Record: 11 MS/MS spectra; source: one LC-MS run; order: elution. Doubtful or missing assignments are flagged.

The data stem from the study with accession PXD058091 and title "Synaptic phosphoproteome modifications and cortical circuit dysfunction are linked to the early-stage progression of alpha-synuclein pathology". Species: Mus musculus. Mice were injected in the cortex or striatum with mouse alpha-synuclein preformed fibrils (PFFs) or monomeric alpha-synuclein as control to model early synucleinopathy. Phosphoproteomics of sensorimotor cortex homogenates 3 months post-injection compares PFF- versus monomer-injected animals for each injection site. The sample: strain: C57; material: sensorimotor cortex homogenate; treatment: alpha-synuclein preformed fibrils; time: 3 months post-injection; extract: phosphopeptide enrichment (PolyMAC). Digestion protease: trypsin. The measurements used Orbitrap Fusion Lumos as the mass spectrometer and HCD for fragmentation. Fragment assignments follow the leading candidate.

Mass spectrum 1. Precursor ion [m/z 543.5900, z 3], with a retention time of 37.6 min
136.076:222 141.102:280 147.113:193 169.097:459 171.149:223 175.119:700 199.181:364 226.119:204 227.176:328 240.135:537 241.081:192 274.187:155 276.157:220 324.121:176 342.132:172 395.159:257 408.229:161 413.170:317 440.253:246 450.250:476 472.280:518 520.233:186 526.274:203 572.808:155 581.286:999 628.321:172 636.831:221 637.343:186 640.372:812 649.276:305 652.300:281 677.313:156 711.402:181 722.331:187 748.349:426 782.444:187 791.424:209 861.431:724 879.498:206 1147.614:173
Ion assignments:
  147.113 y1 +K
  276.157 y2 +E
  472.280 y4 +PV
  640.372 y6 +PA
  711.402 y7 +A
  782.444 y8 +A
  879.498 y9 +P
  440.253 y9++
  637.343 y14-NH3++
  241.081 b2-H3PO4
  342.132 b3-H3PO4
  413.170 b4-H3PO4
  652.300 b7-H3PO4
  240.135 internal-APA
  408.229 internal-PAAPA
Peptide candidates:
  (ac)-S(ph)ETAPAAPAAPAPVEK | 0.65
  (ac)-SET(ph)APAAPAAPAPVEK | 0.35
The peaks do not settle the modification site.

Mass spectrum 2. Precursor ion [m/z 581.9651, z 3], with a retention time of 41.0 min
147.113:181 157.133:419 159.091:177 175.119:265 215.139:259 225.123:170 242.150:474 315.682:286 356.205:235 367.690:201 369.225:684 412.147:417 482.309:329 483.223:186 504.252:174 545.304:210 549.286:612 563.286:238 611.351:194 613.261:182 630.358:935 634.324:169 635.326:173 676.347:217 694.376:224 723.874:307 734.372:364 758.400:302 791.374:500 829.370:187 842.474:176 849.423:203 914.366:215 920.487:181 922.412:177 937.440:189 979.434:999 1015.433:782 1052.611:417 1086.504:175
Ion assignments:
  147.113 y1 +K
  242.150 b2 +LQ
  842.474 y8-H3PO4
  1052.611 y10-H3PO4
  635.326 y11-H2O++
  225.123 b2-NH3
Peptide candidates:
  LQQSHPLSAS(ph)QIQVK | 0.50
  LQQSHPLS(ph)ASQIQVK | 0.40
The peaks do not settle the modification site.

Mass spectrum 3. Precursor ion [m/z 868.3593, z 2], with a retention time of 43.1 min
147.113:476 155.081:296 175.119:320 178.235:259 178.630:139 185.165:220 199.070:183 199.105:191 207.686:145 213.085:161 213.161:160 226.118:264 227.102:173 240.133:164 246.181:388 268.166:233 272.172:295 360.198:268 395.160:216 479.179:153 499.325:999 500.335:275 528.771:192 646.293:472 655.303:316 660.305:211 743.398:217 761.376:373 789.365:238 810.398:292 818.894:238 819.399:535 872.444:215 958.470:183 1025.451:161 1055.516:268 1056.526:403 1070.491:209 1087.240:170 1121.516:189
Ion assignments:
  147.113 y1 +K
  246.181 y2 +V
  499.325 y5 +PGV
  743.398 y7 +DE
  872.444 y8 +E
  213.161 b2 +VL
  1070.491 y10-H3PO4
  185.165 a2
Peptide candidates:
  VLS(ph)STS(ph)EEDEPGVVK | 0.40
  VLSS(ph)TS(ph)EEDEPGVVK | 0.30
  VLSST(ph)S(ph)EEDEPGVVK | 0.10
  VLSS(ph)T(ph)SEEDEPGVVK | 0.05
The peaks do not settle the modification site.

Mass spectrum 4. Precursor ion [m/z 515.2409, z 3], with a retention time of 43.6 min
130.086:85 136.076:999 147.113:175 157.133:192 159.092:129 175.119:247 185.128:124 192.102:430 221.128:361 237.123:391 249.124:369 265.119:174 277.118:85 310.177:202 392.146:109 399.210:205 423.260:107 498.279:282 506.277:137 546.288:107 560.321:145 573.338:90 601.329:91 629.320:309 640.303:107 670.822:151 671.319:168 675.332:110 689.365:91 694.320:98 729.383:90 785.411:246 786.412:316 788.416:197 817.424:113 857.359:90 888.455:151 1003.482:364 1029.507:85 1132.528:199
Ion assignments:
  147.113 y1 +K
  310.177 y2 +Y
  423.260 y3 +I
  560.321 y4 +H
  689.365 y5 +E
  817.424 y6 +Q
  888.455 y7 +A
  1003.482 y8 +D
  1132.528 y9 +E
  640.303 y10++ +F
  265.119 b2 +YT
  130.086 y1-NH3
  237.123 a2
  221.128 internal-TF-CO
  249.124 internal-TF
  277.118 internal-FE
  392.146 internal-FED
  136.076 Imm-Y
Peptide candidates:
  YTFEDAQEHIYK | 0.99
Apparently also in the isolation window: LAQSNGWGVMVSHR [z=3] - y1 175.119, b2 185.128, y3 399.210, y4 498.279, y5 629.320, y7 785.411

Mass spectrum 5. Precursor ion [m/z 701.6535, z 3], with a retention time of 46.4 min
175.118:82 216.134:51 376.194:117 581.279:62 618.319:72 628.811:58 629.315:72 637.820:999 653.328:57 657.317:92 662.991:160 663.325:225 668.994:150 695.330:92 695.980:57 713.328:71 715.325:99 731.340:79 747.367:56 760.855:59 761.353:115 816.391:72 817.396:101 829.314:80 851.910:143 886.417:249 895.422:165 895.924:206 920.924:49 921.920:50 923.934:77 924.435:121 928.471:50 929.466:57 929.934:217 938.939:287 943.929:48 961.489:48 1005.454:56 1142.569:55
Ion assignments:
  175.118 y1 +R
  376.194 y4 +GGS
  618.319 y6 +LE
  747.367 y7 +E
  1005.454 y9 +EE
  581.279 y10++ +R
  637.820 y11++ +I
  695.330 y12++ +D
  760.855 y13++ +M
  817.396 y14++ +L
  216.134 b2 +KS
  829.314 b7
  628.811 y11-H2O++
  629.315 y11-NH3++
  851.910 y15-H3PO4++
  895.422 y16-H3PO4++
  938.939 y17-H3PO4++
  731.340 b7-H3PO4
  668.994 prec-H3PO4+++
  695.980 prec-NH3+++
  895.924 y16-H3PO4++ 13C
Peptide candidates:
  KSSS(ph)LMDIREEELEGGSR | 0.90
  KSS(ph)SLMDIREEELEGGSR | 0.10
The peaks do not settle the modification site.

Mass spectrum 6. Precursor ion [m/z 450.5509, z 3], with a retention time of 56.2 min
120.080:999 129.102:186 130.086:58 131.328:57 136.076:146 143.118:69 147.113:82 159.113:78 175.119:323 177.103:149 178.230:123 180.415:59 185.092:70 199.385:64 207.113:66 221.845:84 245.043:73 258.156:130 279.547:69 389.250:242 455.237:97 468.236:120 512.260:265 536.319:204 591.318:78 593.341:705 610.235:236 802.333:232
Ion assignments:
  175.119 y1 +R
  389.250 y3 +TL
  536.319 y4 +F
  593.341 y5 +G
  258.156 b2 +RT
  610.235 b5 +S(ph)QG
  455.237 b4-H3PO4
  512.260 b5-H3PO4
  120.080 Imm-F
Peptide candidates:
  RTS(ph)QGFGFTLR | 0.95
  RT(ph)SQGFGFTLR | 0.05
The peaks do not settle the modification site.

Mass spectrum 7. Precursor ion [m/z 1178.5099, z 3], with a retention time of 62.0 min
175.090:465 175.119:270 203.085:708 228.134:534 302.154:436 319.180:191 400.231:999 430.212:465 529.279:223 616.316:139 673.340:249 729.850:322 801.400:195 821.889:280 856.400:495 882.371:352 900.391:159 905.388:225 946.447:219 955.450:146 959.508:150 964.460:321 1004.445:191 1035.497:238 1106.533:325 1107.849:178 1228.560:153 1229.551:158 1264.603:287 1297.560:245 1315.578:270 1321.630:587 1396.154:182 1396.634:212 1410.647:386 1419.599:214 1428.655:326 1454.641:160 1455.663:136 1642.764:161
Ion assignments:
  175.119 y1 +R
  400.231 y3 +PQ
  1419.599 y13
  203.085 b2 +AM
  302.154 b3 +V
  430.212 b4 +Q
  529.279 b5 +V
  616.316 b6 +S
  1228.560 b11
  1315.578 b12 +S
  1428.655 b13 +I
  673.340 y6-H3PO4
  801.400 y7-H3PO4
  964.460 y8-H3PO4
  1035.497 y9-H3PO4
  1106.533 y10-H3PO4
  1264.603 y12-H3PO4
  1321.630 y13-H3PO4
  729.850 y14-H3PO4++
  1642.764 y16-H3PO4
  821.889 y16-H3PO4++
  905.388 y17-H3PO4++
  1004.445 y19-H3PO4++
  1297.560 b12-H2O
  1410.647 b13-H2O
  175.090 a2
  228.134 internal-VQ
Peptide candidates:
  AMVQVSDQTMHSIPTS(ph)PSHGSAAAYQGFS(ph)PQR | 0.98

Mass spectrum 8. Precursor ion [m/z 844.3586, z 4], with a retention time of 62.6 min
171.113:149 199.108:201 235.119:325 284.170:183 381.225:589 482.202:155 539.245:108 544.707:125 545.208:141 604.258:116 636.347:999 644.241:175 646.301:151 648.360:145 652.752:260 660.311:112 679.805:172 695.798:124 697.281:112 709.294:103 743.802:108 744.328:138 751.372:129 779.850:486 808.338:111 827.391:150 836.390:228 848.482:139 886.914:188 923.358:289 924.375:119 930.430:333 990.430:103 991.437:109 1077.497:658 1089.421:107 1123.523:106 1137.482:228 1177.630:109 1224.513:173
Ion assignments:
  284.170 y2 +HK
  381.225 y3 +P
  636.347 y6 +PSA
  751.372 y7 +D
  1077.497 y10 +PND
  539.245 y10++
  679.805 y13++ +GSH
  744.328 y14++ +E
  779.850 y15++ +A
  836.390 y16++ +I
  886.914 y17++ +T
  930.430 y18++ +S
  199.108 b2 +TP
  544.707 b9++
  827.391 y16-H2O++
  990.430 b9-H3PO4
  1137.482 b10-H3PO4
  652.752 b11-H3PO4++
  709.294 b12-H3PO4++
  171.113 a2
  235.119 internal-HP
  644.241 internal-PS(ph)ELH
  545.208 b9++ 13C
  991.437 b9-H3PO4 13C
Peptide candidates:
  TPS(ph)ELHNDNFS(ph)LSTIAEGSHPNDDPSAPHK | 0.75
  T(ph)PSELHNDNFS(ph)LSTIAEGSHPNDDPSAPHK | 0.20
The peaks do not settle the modification site.

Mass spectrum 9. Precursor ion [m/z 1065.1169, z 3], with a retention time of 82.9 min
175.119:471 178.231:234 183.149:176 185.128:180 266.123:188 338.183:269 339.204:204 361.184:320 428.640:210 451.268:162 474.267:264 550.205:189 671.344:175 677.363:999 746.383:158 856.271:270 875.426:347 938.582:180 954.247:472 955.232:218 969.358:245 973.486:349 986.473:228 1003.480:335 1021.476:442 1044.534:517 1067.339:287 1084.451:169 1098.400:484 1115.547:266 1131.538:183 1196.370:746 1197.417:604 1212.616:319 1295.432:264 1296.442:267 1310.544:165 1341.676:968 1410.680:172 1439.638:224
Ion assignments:
  175.119 y1 +R
  338.183 y2 +Y
  451.268 y3 +L
  677.363 y5 +PE
  1439.638 y11
  266.123 b2 +HQ
  954.247 b7
  1067.339 b8 +I
  1196.370 b9 +E
  1295.432 b10 +V
  746.383 y6-H3PO4
  875.426 y7-H3PO4
  1003.480 y8-H3PO4
  1084.451 y8-NH3
  1131.538 y9-H3PO4
  1341.676 y11-H3PO4
  671.344 y11-H3PO4++
  856.271 b7-H3PO4
  428.640 b7-H3PO4++
  969.358 b8-H3PO4
  1098.400 b9-H3PO4
  1310.544 b11-H3PO4
  339.204 internal-PLQ
  1296.442 b10 13C
Peptide candidates:
  HQMS(ph)C(cam)DDIEVLSTGTPLQQES(ph)PELYR | 0.99

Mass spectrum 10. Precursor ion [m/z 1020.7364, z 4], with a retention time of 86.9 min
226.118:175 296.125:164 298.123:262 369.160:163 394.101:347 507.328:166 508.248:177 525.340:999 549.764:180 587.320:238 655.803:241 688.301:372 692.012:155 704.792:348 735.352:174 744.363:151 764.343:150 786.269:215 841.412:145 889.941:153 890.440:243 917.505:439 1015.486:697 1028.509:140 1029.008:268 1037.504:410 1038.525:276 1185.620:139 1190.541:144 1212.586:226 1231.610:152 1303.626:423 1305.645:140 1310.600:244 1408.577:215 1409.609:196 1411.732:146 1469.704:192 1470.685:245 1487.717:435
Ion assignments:
  525.340 y5
  1015.486 y9
  508.248 y9++
  1408.577 y12 +PDT(ph)
  704.792 y12++
  1303.626 b12
  1487.717 b14 +PS
  744.363 b14++
  841.412 b16++ +PP
  889.941 b17++ +P
  1037.504 b20++ +PPT
  917.505 y9-H3PO4
  549.764 y10-H3PO4++
  1310.600 y12-H3PO4
  655.803 y12-H3PO4++
  1469.704 b14-H2O
  1470.685 b14-NH3
  735.352 b14-H2O++
  1028.509 b20-H2O++
  1029.008 b20-NH3++
  226.118 internal-PQ
  394.101 internal-PDT(ph)
  587.320 internal-PPPPPT
  890.440 b17++ 13C
Peptide candidates:
  IPQEPRPSPEGDPSPPPPPTPMSALVPDT(ph)PPDT(ph)PPALK | 0.60

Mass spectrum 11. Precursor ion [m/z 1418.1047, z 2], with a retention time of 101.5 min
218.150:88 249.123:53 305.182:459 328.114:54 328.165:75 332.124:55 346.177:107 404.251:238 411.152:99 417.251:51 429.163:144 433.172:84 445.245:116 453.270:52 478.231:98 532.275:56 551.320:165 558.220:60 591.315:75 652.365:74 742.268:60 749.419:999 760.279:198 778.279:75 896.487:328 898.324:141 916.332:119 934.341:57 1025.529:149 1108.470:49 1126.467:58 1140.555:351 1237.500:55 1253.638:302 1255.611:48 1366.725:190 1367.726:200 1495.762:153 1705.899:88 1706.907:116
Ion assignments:
  218.150 y2 +AK
  305.182 y3 +S
  404.251 y4 +V
  551.320 y5 +F
  652.365 y6 +T
  749.419 y7 +P
  896.487 y8 +F
  1025.529 y9 +E
  1140.555 y10 +D
  1253.638 y11 +I
  1366.725 y12 +I
  1495.762 y13 +E
  1705.899 y15 +PI
  328.114 b3-H2O
  429.163 b4-H2O
  249.123 internal-TF
  328.165 internal-FPT-H2O
  346.177 internal-FPT
  445.245 internal-PTFV
  453.270 internal-PIEI
  532.275 internal-PTFVS
  1367.726 y12 13C
  1706.907 y15 13C
Peptide candidates:
  ESETFS(ph)DSS(ph)PIEIIDEFPTFVSAK | 0.25
  ESETFSDS(ph)S(ph)PIEIIDEFPTFVSAK | 0.25
  ESET(ph)FSDSS(ph)PIEIIDEFPTFVSAK | 0.15
  ES(ph)ETFSDSS(ph)PIEIIDEFPTFVSAK | 0.15
The peaks do not settle the modification site.